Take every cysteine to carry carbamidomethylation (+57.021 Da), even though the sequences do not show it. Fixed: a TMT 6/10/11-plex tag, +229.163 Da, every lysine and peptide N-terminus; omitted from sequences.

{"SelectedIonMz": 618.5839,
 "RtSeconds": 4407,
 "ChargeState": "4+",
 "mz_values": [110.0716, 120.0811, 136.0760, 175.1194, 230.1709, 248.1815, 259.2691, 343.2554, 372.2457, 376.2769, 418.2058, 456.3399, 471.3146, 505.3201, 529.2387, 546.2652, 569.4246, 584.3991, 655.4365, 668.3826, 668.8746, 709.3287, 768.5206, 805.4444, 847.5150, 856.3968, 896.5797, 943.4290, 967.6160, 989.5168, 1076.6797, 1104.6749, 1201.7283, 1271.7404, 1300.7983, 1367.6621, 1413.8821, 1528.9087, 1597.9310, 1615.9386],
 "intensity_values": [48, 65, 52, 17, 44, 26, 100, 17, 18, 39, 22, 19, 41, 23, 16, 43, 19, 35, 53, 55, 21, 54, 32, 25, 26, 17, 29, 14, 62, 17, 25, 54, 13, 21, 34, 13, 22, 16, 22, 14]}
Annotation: imm. H = 110.0716, imm. F = 120.0811, imm. Y = 136.0760, y1 = 175.1194, intact tag = 230.1709, b2 = 372.2457, y3 = 418.2058, b3 = 471.3146, y4-NH3 = 529.2387, y4 = 546.2652, b4 = 584.3991, b5 = 655.4365, y5 = 709.3287, b6 = 768.5206, y6 = 856.3968, b7 = 896.5797, y7 = 943.4290, b8 = 967.6160, a9 = 1076.6797, b9 = 1104.6749, b10 = 1201.7283, b11 = 1300.7983, y11 = 1367.6621, b12 = 1413.8821, b13 = 1528.9087, b14-H2O = 1597.9310, b14 = 1615.9386
Ranking:
1. AAVLALQAHPVLN(deam)SFYQNER (99%)
Modifications: deamidation on N13; Molecular formula: C109[13C]4H176N29[15N]O32; Error: -4.3 ppm; Bond coverage: 17 of 19; Protein: Dihydrolipoyllysine-residue acetyltransferase component of acetoin cleaving system (acoC, O31550); Location: 236-255; Species: Bacillus subtilis; Neutral mass: 2470.306 Da

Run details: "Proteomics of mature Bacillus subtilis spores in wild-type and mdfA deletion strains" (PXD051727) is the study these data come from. Sampled organism(s): Bacillus subtilis PY79. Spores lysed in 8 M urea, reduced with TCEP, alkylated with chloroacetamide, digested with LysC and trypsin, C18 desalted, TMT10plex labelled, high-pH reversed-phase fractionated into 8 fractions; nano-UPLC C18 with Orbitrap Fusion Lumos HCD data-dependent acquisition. Conditions of this sample: strain: PY79; material: mature spores; extract: high pH reversed-phase peptide fraction; fraction: 5. The protein sample was treated with trypsin for digestion.